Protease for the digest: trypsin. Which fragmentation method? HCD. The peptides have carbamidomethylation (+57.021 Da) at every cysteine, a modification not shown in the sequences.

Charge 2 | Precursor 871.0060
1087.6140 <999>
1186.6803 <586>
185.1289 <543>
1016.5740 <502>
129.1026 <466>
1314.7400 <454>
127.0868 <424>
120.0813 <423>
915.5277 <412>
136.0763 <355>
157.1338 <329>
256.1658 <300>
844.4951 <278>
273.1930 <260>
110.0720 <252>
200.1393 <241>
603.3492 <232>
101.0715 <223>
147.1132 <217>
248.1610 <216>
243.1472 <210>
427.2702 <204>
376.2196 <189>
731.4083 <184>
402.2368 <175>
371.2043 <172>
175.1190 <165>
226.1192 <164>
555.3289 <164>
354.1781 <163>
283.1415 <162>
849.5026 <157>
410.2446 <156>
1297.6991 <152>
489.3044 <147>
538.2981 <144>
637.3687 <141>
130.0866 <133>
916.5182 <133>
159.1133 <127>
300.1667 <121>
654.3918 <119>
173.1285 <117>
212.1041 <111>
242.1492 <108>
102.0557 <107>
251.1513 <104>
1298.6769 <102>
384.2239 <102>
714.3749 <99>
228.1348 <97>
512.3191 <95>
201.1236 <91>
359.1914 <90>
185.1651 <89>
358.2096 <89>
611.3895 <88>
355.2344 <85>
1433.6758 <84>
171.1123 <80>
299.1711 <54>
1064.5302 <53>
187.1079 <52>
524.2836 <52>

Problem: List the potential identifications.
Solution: (carb)-ALAKQVATALQNLQTK
How sure: fairly confident
Close rivals: ALAK(carb)QVATALQNLQTK - doubtful
The doubt is over which residue is modified.

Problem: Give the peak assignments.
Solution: 147.1132 = y1, 248.1610 = y2, 376.2196 = y3, 489.3044 = y4, 603.3492 = y5, 731.4083 = y6, 844.4951 = y7, 915.5277 = y8, 1016.5740 = y9, 1087.6140 = y10, 1186.6803 = y11, 1314.7400 = y12, 228.1348 = b2, 299.1711 = b3, 427.2702 = b4, 555.3289 = b5, 654.3918 = b6, 129.1026 = y1-H2O, 130.0866 = y1-NH3, 358.2096 = y3-H2O, 359.1914 = y3-NH3, 714.3749 = y6-NH3, 410.2446 = b4-NH3, 538.2981 = b5-NH3, 637.3687 = b6-NH3, 200.1393 = a2, 157.1338 = int. LA-CO, 171.1123 = int. VA, 185.1289 = int. LA, 242.1492 = int. LQ, 101.0715 = Q immonium

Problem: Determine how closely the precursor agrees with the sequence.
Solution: The expected m/z is 871.0020, making the error +4.6 ppm.